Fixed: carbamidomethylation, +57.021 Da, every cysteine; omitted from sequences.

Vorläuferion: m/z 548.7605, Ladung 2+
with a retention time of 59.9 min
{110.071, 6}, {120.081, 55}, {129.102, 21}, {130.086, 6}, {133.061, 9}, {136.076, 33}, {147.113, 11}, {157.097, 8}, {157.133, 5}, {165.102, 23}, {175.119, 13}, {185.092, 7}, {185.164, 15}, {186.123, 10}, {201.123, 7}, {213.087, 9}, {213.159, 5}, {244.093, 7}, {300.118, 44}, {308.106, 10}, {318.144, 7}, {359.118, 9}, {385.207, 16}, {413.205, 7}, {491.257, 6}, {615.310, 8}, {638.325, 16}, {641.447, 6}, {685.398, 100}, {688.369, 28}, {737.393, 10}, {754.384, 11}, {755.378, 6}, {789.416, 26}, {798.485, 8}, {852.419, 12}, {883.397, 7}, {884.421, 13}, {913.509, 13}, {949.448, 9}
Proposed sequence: FCTPEMLAK
Confidence: 99%
Modified residues: only the fixed ones
Precursor mass error: -2.6 ppm
Matched intensity: 28%
Bonds covered: 4 of 8
Precursor neutral mass: 1095.506 Da
Peak identities:
{110.071, 6} <none>, {120.081, 55} <imm. F>, {129.102, 21} <y1-H2O>, {130.086, 6} <y1-NH3>, {133.061, 9} <none>, {136.076, 33} <none>, {147.113, 11} <y1>, {157.097, 8} <none>, {157.133, 5} <none>, {165.102, 23} <none>, {175.119, 13} <none>, {185.092, 7} <none>, {185.164, 15} <none>, {186.123, 10} <none>, {201.123, 7} <y2-NH3>, {213.087, 9} <none>, {213.159, 5} <none>, {244.093, 7} <none>, {300.118, 44} <none>, {308.106, 10} <b2>, {318.144, 7} <none>, {359.118, 9} <none>, {385.207, 16} <none>, {413.205, 7} <none>, {491.257, 6} <none>, {615.310, 8} <none>, {638.325, 16} <none>, {641.447, 6} <none>, {685.398, 100} <none>, {688.369, 28} <y6>, {737.393, 10} <none>, {754.384, 11} <none>, {755.378, 6} <none>, {789.416, 26} <y7>, {798.485, 8} <none>, {852.419, 12} <none>, {883.397, 7} <none>, {884.421, 13} <none>, {913.509, 13} <none>, {949.448, 9} <y8>

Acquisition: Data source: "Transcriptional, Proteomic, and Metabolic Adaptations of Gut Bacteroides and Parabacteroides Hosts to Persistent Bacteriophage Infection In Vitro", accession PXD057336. The digestion used trypsin. The instrument in this experiment was Orbitrap Exploris 480; ions were fragmented by HCD.